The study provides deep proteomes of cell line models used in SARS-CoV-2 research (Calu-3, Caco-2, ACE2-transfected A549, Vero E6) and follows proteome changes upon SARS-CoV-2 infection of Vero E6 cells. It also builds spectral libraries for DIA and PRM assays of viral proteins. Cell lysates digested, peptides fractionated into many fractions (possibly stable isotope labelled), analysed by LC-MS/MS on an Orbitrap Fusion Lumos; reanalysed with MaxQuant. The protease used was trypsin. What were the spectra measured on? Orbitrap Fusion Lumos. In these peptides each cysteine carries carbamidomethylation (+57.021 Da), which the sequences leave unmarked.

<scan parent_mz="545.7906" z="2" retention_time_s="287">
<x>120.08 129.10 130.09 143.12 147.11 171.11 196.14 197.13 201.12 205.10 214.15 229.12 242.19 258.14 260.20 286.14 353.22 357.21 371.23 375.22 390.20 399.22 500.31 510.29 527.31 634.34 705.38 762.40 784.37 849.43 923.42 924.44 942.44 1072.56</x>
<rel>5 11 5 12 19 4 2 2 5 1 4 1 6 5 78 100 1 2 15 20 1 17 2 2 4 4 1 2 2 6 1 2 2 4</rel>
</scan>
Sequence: QLSGAGSETLK
How sure: almost certain
Next best: nothing close
Calculated monoisotopic mass: 1089.5666 Da | Explained intensity: 40% | Bond coverage: 5 of 10 | Observed mass: 1089.567 Da
Annotated peaks: y1-H2O 129.10; y1-NH3 130.09; y1 147.11; a2 214.15; y2-H2O 242.19; int. LSG 258.14; y2 260.20; y6 634.34; y8 762.40; y9 849.43